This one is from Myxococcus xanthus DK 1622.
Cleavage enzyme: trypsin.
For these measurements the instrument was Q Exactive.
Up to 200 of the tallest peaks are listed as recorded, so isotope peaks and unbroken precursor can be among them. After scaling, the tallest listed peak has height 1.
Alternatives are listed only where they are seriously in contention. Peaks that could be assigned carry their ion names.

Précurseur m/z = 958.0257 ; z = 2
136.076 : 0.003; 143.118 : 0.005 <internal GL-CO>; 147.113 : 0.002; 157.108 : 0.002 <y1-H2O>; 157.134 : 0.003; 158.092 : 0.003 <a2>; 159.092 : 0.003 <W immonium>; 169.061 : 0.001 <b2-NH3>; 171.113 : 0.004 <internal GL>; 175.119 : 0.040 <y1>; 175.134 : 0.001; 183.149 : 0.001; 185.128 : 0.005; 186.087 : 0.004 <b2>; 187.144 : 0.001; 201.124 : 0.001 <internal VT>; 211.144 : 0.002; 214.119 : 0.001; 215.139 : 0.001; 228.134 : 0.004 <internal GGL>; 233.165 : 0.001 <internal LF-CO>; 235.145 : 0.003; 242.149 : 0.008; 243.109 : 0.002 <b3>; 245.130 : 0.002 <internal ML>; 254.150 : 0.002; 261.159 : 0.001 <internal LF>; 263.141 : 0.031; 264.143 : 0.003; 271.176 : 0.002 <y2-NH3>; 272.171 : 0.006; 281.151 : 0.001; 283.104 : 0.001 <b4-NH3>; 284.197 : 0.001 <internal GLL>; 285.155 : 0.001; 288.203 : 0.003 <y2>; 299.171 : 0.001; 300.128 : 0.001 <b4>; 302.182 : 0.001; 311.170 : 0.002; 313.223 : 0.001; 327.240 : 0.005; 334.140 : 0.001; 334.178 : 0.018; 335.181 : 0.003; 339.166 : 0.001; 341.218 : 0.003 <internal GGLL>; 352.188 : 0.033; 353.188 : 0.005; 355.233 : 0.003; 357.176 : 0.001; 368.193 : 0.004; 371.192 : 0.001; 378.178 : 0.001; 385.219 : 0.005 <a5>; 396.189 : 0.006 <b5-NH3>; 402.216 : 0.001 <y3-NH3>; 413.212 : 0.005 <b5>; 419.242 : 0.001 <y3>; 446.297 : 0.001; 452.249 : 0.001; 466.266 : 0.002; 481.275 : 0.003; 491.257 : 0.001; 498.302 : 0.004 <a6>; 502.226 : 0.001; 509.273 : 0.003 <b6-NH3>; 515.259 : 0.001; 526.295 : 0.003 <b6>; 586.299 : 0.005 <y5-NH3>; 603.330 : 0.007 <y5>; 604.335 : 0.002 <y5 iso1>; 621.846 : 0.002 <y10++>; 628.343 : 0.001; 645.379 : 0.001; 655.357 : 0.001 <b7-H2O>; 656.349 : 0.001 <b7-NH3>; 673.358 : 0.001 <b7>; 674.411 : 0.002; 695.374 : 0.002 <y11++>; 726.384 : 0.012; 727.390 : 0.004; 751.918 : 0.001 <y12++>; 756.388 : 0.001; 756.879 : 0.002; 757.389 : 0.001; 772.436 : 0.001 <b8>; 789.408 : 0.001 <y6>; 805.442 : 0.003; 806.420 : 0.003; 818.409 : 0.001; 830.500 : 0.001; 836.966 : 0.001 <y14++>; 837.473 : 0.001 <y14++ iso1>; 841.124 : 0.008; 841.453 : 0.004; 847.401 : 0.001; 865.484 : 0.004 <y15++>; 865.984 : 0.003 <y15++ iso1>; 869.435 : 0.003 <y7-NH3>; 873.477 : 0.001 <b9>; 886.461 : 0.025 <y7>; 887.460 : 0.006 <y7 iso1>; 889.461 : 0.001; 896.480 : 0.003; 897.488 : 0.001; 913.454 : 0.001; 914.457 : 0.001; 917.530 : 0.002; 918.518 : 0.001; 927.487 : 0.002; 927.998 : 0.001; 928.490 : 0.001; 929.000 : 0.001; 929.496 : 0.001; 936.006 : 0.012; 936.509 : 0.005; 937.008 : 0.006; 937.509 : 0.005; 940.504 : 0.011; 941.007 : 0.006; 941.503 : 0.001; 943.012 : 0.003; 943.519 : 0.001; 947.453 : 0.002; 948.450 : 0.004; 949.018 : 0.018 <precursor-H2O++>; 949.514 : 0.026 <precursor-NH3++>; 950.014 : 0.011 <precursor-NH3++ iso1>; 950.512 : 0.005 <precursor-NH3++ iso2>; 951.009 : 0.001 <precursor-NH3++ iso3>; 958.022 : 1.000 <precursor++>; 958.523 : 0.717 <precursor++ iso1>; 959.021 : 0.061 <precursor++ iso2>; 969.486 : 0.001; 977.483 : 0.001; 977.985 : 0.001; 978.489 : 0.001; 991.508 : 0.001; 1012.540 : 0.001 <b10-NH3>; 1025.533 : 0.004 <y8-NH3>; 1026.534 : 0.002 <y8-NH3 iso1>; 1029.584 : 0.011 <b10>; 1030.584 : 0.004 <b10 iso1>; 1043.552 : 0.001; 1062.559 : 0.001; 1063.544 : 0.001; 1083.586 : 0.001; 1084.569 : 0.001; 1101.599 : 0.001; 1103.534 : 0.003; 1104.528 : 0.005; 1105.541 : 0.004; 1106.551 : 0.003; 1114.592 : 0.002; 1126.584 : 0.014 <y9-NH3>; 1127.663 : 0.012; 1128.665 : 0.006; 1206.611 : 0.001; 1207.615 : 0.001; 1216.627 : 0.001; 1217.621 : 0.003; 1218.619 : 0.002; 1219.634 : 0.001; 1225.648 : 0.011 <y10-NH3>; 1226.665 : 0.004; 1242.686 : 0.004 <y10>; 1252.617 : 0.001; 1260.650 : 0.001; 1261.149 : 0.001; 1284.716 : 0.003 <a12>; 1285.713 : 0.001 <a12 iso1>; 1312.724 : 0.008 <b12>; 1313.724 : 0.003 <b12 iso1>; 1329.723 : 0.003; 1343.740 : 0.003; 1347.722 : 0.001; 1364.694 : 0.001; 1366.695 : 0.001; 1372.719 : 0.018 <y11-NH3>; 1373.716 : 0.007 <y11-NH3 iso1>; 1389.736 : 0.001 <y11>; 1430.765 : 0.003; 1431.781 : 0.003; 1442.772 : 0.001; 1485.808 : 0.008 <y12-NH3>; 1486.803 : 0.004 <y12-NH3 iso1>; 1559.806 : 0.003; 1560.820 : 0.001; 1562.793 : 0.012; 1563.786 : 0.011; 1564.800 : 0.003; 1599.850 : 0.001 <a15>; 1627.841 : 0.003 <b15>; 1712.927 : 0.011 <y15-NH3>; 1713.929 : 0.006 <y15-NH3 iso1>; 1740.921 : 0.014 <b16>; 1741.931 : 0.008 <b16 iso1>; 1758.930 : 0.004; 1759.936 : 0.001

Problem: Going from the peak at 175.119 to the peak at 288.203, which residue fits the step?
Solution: The spacing comes out at 113.084. That corresponds to leucine or isoleucine (L/I), residue mass 113.084.

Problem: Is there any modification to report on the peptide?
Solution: Modifications to report: none.

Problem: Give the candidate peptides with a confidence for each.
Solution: GQGGLLFVTRPWPSMLR [0.99]

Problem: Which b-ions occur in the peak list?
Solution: b2, b3, b4, b5, b6, b7, b8, b9, b10, b12, b15 and b16.